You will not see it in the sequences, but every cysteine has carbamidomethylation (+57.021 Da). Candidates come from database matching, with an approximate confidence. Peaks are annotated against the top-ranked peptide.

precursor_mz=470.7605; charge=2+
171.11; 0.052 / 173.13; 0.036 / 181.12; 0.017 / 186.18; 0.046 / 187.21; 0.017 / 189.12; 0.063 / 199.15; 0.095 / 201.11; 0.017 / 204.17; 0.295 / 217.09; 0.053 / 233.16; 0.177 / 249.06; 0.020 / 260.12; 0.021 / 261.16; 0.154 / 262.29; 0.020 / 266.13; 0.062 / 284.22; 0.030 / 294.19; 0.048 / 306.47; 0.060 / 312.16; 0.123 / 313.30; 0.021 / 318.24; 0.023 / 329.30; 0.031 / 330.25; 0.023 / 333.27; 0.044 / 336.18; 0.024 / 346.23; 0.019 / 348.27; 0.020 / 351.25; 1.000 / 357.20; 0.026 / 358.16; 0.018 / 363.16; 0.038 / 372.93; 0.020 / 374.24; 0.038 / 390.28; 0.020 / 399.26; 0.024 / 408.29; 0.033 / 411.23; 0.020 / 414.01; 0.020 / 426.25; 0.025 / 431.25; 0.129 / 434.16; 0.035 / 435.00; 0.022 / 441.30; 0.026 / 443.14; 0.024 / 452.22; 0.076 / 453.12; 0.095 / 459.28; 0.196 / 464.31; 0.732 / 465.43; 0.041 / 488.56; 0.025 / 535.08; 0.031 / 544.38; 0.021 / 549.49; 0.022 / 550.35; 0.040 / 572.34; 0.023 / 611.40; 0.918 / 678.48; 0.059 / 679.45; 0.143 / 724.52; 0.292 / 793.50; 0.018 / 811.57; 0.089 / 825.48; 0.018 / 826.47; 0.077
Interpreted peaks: 204.17 y2; 351.25 y3; 464.31 y4; 611.40 y5; 724.52 y6; 811.57 y7; 217.09 b2; 186.18 y2-H2O; 333.27 y3-H2O; 793.50 y7-H2O; 199.15 b2-H2O; 312.16 b3-H2O; 459.28 b4-H2O; 572.34 b5-H2O; 189.12 a2; 465.43 y4 isotope
Match: ESLFIFGK
Certainty: very high
Elemental formula: C46H69N9O12
Calculated mass: 939.5066 Da
Precursor mass error: -0.1 ppm
Order taken from the database: G7-K8

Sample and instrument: Cell pellet bead-beaten in RIPA buffer; proteins separated on 3-8% Tris-acetate gel, silver-stained, sliced by size range, reduced, alkylated, trypsin-digested in gel; nanoLC-MS/MS on Orbitrap Fusion Lumos. Sample details: run type: fraction series; organism: Candidatus Nanohaloarchaeum antarcticus with Halorubrum lacusprofundi (enrichment co-culture); material: cells (whole cell protein extract); extract: SDS-PAGE gel slice, in-gel trypsin digest; fraction: gel slice 175-315 kDa. The digest was prepared with trypsin. The spectra were recorded on Orbitrap Fusion Lumos. Low-resolution MS/MS; allow 0.5 m/z on fragment masses.